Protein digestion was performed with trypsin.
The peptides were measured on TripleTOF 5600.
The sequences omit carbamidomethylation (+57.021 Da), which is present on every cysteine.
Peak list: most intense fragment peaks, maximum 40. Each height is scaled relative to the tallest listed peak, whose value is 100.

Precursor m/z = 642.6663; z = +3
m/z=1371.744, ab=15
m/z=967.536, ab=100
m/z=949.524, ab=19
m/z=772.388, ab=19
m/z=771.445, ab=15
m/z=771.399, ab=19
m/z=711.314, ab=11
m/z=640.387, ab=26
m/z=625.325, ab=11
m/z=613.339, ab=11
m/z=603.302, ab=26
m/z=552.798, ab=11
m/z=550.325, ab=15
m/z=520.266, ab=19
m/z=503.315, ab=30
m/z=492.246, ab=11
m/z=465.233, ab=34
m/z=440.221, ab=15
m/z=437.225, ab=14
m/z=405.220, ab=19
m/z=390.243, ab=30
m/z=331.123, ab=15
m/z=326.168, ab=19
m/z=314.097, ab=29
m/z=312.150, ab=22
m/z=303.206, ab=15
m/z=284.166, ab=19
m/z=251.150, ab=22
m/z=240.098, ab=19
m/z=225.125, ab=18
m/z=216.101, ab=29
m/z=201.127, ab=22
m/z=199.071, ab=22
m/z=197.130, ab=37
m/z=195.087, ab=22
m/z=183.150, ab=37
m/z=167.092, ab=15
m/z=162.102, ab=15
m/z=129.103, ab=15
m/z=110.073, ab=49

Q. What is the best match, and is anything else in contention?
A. (-17.03)-QLSQDPIGHPVMHLSGVK (secure)

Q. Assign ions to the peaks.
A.
y3+ +GVK	303.206
y5+ +LS	503.315
y6+ +H	640.387
y9+ +PVM	967.536
y10++ +H	552.798
y13+ +PIG	1371.744
b2+ +(-17.03)-QL	225.125
b3+ +S	312.150
b4+ +Q	440.221
y1-H2O+	129.103
y9-H2O+	949.524
a2+	197.130
a3+	284.166
internal GH-CO	167.092
internal GH	195.087
internal HL	251.150
internal DPI	326.168
internal SQD	331.123
internal PIGH	405.220
Imm-H	110.073